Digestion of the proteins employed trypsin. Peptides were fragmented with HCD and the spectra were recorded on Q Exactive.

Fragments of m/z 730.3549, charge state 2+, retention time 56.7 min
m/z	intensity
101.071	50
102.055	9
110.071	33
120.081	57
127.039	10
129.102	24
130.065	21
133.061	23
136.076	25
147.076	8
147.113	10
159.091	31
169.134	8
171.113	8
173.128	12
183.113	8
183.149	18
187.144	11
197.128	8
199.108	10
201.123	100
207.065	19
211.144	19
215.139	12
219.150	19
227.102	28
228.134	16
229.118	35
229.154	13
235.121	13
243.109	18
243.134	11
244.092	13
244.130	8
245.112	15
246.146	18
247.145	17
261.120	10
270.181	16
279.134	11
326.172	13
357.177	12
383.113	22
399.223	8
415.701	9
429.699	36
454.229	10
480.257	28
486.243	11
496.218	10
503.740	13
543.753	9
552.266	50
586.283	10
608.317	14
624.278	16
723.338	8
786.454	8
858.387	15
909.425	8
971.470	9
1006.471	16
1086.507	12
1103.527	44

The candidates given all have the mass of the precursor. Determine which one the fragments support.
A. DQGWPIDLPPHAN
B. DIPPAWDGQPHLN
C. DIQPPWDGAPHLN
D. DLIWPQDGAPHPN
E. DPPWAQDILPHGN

Pick C, DIQPPWDGAPHLN. Matched b and y ions: 2 for A, 6 for B, 12 for C, 2 for D and 2 for E.

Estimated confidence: 0.99
Peak identities:
133.06,y1
246.15,y2
480.26,y4
608.32,y6
723.34,y7
1006.47,y9
503.74,y9^2+
1103.53,y10
552.27,y10^2+
229.12,b2
357.18,b3
454.23,b4
228.13,y2-18
1086.51,y10-17
543.75,y10-17^2+
201.12,a2
244.09,internal DGA
496.22,internal PPWD
624.28,internal PPWDGA
101.07,Imm-Q
110.07,Imm-H
159.09,Imm-W